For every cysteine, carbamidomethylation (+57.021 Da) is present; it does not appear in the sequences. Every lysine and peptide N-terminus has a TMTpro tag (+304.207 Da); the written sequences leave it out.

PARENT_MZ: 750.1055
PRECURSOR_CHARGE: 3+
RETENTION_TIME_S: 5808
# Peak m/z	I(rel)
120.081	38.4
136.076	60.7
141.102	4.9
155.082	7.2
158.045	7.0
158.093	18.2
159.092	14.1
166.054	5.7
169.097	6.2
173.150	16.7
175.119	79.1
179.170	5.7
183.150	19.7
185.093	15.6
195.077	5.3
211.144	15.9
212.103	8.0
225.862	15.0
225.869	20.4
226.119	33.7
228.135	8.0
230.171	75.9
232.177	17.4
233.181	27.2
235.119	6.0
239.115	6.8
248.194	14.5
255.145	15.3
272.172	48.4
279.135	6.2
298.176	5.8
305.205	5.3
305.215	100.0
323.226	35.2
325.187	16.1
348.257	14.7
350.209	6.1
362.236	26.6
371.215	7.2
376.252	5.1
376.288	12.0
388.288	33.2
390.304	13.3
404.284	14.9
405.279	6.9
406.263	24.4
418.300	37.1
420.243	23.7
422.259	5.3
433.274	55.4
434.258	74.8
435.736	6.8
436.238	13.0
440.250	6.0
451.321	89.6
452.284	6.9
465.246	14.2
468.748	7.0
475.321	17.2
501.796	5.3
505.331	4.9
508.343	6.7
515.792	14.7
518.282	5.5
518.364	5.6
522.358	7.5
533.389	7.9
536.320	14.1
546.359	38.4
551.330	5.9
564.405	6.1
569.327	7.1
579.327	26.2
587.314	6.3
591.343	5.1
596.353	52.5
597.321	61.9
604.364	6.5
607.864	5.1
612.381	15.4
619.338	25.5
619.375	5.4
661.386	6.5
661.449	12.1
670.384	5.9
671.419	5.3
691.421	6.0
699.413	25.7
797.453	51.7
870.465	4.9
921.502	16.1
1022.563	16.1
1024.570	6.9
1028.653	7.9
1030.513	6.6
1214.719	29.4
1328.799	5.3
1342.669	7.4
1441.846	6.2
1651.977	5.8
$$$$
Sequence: EYPLNIGEKPPQVR
Confidence: 0.99
Other possibilities: n/a
Modifications: only the fixed ones
Chemical formula: C90[13C]14H168N22[15N]4O28
Calculated monoisotopic mass: 2247.2872 Da
Error: +3.3 ppm
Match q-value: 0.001
From protein: FERM domain containing 4B (Frmd4b, A0A8I5ZUV5)
Protein's organism: Rattus norvegicus
Neutral mass: 2247.295 Da
Residues whose order the peaks leave open: P3-L4, G7-E8, P10-V13
What each peak is: 136.076 [immonium Y], 158.093 [y1-NH3], 175.119 [y1], 305.215 [cleaved tag], 325.187 [int PLN], 406.263 [a1], 434.258 [b1], 551.330 [y12+++], 569.327 [a2], 579.327 [y5-NH3], 596.353 [y5], 597.321 [b2], 607.864 [y8++], 619.375 [int GEK], 921.502 [b5], 1028.653 [y6], 1214.719 [y8], 1441.846 [y10], 1651.977 [y12]

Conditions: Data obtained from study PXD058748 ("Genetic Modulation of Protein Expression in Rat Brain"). Organism: Rattus norvegicus. The sample: material: whole brain. Protein digestion was performed with trypsin. Instrument: Orbitrap Fusion, HCD.